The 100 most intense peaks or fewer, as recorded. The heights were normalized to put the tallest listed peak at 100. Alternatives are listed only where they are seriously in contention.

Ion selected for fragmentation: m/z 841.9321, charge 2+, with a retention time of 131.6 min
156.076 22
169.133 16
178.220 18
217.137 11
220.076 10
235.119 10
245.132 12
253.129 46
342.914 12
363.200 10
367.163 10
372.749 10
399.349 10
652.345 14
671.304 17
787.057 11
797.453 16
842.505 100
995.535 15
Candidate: LMNESLMLVTALNPH [90%]
PTMs: none | Chemical formula: C73H123N19O22S2 | Theoretical neutral mass: 1681.8531 Da | Precursor mass error: -2.1 ppm | Explained intensity: 40% | Backbone bonds with an ion: 5 of 14 | Organism: Homo sapiens | Observed mass: 1681.850 Da
Peak assignments: y1 (156.076); a2 (217.137); y2-H2O (235.119); b2 (245.132); y2 (253.129); y6 (652.345); b6-NH3 (671.304); y9 (995.535)

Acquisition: The sample originates from Homo sapiens. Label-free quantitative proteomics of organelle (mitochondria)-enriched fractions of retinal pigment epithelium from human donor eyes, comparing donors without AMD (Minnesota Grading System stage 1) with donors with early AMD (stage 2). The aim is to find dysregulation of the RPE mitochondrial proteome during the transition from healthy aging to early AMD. Conditions of this sample: material: retinal pigment epithelium, organelle-enriched fraction; clinical group: no AMD (Minnesota Grading System stage 1). For digestion, trypsin was used. Tandem mass spectra were obtained on Orbitrap Fusion Lumos.